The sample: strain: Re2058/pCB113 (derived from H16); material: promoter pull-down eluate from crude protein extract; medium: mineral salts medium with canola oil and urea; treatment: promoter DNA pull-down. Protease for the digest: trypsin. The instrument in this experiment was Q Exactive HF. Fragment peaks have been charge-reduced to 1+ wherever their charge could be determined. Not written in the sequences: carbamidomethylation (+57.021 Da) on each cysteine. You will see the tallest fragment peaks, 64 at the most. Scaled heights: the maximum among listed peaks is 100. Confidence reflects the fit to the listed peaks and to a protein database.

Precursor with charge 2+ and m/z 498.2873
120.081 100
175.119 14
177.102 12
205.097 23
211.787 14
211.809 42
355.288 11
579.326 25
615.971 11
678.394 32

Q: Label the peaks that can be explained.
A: 175.119: y1 +R | 579.326: y5 | 678.394: y6 +V | 205.097: b2 +FG | 177.102: a2 | 120.081: F immonium

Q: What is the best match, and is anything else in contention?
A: FGIVFIGSR [very high, 99%]